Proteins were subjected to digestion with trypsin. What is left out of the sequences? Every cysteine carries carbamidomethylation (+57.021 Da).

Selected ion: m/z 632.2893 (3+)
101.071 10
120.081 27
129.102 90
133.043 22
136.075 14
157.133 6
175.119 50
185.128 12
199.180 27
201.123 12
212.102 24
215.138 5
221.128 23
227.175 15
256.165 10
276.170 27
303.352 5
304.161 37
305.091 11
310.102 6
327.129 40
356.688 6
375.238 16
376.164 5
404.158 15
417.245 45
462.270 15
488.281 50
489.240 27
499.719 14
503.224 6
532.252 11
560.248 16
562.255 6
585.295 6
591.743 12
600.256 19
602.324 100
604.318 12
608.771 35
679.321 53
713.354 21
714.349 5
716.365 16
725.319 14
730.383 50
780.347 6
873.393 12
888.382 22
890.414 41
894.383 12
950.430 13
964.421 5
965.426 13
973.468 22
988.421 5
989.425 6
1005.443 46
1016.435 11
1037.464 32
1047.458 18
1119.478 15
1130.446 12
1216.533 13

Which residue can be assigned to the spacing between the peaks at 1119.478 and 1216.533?
The interval measures 97.055 and matches proline (P), residue mass 97.053.

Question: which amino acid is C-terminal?
Arginine, R.

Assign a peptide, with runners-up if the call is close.
FKVSGCPNDCQNAIER (prob. 0.98)

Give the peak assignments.
imm. Q 101.071
imm. F 120.081
imm. C(cam) 133.043
AI-CO internal 157.133
y1 175.119
AI internal 185.128
PN internal 212.102
b2 276.170
y2 304.161
SGC internal 305.091
PND internal 327.129
y6-H2O++ 356.688
b3 375.238
VSGC internal 404.158
y3 417.245
b4 462.270
y4 488.281
b9++ 503.224
y9++ 560.248
y5-NH3 585.295
y10-NH3++ 600.256
y5 602.324
y10++ 608.771
b6 679.321
y6-NH3 713.354
y6 730.383
b8-NH3 873.393
b8 890.414
b9-NH3 988.421
b9-NH3 isotope 989.425
b9 1005.443
y9 1119.478
y10 1216.533

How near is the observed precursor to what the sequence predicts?
Compared with the calculated m/z (632.2893), the error amounts to -0.1 ppm.